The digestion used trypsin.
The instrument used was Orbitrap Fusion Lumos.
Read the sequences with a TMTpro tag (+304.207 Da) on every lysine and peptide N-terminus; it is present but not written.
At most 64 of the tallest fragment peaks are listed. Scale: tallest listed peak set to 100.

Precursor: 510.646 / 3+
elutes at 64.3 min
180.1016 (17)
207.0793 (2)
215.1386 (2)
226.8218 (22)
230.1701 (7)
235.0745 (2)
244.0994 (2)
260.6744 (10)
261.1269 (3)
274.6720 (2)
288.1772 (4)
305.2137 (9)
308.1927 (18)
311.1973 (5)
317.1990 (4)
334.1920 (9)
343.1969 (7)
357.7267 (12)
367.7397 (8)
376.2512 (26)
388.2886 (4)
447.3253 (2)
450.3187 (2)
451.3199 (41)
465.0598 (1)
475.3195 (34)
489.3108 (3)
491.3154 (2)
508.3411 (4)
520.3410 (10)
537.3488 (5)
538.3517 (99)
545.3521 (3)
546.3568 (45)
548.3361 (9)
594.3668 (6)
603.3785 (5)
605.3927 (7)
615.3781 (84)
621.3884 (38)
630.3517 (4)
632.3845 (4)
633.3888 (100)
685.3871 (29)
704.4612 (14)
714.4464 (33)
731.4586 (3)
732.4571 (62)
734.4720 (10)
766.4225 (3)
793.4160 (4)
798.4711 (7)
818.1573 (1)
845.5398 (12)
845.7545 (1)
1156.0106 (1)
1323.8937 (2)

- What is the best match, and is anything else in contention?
  AVASVLM(ox)SK
Probability: 99%

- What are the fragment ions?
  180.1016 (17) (?)
207.0793 (2) (M(ox)S-CO internal)
215.1386 (2) (?)
226.8218 (22) (?)
230.1701 (7) (?)
235.0745 (2) (M(ox)S internal)
244.0994 (2) (?)
260.6744 (10) (y2-H2O++)
261.1269 (3) (LM(ox) internal)
274.6720 (2) (?)
288.1772 (4) (?)
305.2137 (9) (whole tag)
308.1927 (18) (?)
311.1973 (5) (y3-CH4SO++)
317.1990 (4) (?)
334.1920 (9) (y3-H2O++)
343.1969 (7) (y3++)
357.7267 (12) (?)
367.7397 (8) (?)
376.2512 (26) (b1)
388.2886 (4) (?)
447.3253 (2) (a2)
450.3187 (2) (?)
451.3199 (41) (y1)
465.0598 (1) (?)
475.3195 (34) (b2)
489.3108 (3) (precursor-CH4SO+++)
491.3154 (2) (?)
508.3411 (4) (?)
520.3410 (10) (y2-H2O)
537.3488 (5) (?)
538.3517 (99) (y2)
545.3521 (3) (?)
546.3568 (45) (b3)
548.3361 (9) (?)
594.3668 (6) (?)
603.3785 (5) (?)
605.3927 (7) (a4)
615.3781 (84) (b4-H2O)
621.3884 (38) (y3-CH4SO)
630.3517 (4) (?)
632.3845 (4) (?)
633.3888 (100) (b4)
685.3871 (29) (y3)
704.4612 (14) (a5)
714.4464 (33) (b5-H2O)
731.4586 (3) (?)
732.4571 (62) (b5)
734.4720 (10) (y4-CH4SO)
766.4225 (3) (?)
793.4160 (4) (?)
798.4711 (7) (y4)
818.1573 (1) (?)
845.5398 (12) (b6)
845.7545 (1) (?)
1156.0106 (1) (?)
1323.8937 (2) (?)

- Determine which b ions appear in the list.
  b1, b2, b3, b4, b5 and b6.

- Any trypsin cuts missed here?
  It has none.